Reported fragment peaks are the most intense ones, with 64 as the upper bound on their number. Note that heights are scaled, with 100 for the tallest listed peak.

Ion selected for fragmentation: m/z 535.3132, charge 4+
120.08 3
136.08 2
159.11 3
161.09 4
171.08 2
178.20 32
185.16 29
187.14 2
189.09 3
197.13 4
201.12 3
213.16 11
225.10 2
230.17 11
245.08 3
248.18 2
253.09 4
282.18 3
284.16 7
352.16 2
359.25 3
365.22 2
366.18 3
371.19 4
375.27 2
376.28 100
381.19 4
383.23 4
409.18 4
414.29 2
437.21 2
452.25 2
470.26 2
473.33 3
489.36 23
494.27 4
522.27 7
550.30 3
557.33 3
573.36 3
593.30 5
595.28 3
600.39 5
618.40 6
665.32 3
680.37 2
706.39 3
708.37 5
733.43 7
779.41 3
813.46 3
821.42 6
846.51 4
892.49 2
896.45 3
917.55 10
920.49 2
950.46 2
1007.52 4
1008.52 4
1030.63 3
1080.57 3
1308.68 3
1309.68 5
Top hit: VISTLSVGVDHLALDEIK(+229.16)
Probability: 90%
Modified residues: a TMT 6/10/11-plex tag on K18
Chemical formula: C93[13C]4H165N22[15N]O30
Theoretical neutral mass: 2137.2197 Da
Error: +1.9 ppm
Share of listed intensity explained: 63%
Cleavages seen: 8 of 17
From protein: Glyoxylate reductase/hydroxypyruvate reductase (Grhpr, Q91Z53)
Location: 77-94
Precursor neutral mass: 2137.224 Da
Order taken from the database: V1-I2, S3-H11
Fragment annotation: 376.28: y1, 489.36: y2, 618.40: y3, 733.43: y4, 846.51: y5, 917.55: y6, 1030.63: y7, 213.16: b2, 359.25: y1-NH3, 600.39: y3-H2O, 282.18: b3-H2O, 383.23: b4-H2O, 185.16: a2, 161.09: internal-ST-CO, 171.08: internal-ST-H2O, 189.09: internal-ST, 201.12: internal-IS, 225.10: internal-DH-CO, 245.08: internal-DE, 253.09: internal-DH, 352.16: internal-VDH, 366.18: internal-DHL, 371.19: internal-VGVD, 409.18: internal-GVDH, 437.21: internal-DHLA, 230.17: cleaved tag

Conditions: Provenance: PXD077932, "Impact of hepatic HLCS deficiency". The sample comes from Mus musculus. Protein digestion was performed with trypsin. Which instrument and fragmentation? Orbitrap Fusion Lumos and HCD.